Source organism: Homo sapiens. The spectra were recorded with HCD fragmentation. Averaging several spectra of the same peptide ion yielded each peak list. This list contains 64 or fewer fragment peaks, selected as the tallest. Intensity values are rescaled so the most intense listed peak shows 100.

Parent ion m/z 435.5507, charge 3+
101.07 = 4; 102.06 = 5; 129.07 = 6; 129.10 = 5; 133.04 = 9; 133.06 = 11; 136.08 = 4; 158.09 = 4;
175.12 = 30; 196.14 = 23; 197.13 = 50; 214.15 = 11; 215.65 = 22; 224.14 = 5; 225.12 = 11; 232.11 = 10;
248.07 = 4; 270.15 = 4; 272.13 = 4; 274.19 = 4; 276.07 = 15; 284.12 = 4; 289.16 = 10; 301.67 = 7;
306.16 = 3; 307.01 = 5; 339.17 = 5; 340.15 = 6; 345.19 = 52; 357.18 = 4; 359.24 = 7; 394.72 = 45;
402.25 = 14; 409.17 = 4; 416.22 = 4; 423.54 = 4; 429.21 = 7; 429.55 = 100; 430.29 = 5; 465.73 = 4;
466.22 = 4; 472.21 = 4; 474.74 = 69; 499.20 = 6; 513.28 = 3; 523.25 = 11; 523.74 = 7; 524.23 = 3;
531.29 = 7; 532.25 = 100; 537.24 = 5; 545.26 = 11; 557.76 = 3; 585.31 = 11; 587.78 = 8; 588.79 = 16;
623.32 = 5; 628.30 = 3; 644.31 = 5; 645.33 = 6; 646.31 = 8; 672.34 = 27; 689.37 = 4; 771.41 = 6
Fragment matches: 175.12 y1; 274.19 y2; 430.29 y3; 215.65 y3²⁺; 301.67 y5²⁺; 689.37 y6; 345.19 y6²⁺; 394.72 y7²⁺; 474.74 y8²⁺; 532.25 y9²⁺; 588.79 y10²⁺; 357.18 b3; 158.09 y1-NH3; 585.31 y5-NH3; 672.34 y6-NH3; 771.41 y7-NH3; 465.73 y8-H2O²⁺; 466.22 y8-NH3²⁺; 523.25 y9-H2O²⁺; 523.74 y9-NH3²⁺; 224.14 b2-H2O; 225.12 b2-NH3; 339.17 b3-H2O; 340.15 b3-NH3; 499.20 b4-H2O; 101.07 a1; 214.15 a2; 429.55 parent-H2O³⁺; 248.07 int DC[Carbamidomethyl]-CO; 272.13 int DR; 276.07 int DC[Carbamidomethyl]; 133.04 imm. C(cam); 524.23 y9-NH3²⁺ iso1
Possible sequences: {"QLDC[Carbamidomethyl]VSGDRVR": "99%"}
Elemental formula: C51H89N19O19S; Explained intensity: 71%; Bond coverage: 9 of 10; Protein match: Keratin, type II cuticular Hb2 (KRT82, Q9NSB4); Protein positions: 179-189; Species: Homo sapiens; Stretches of unproven order: G7-D8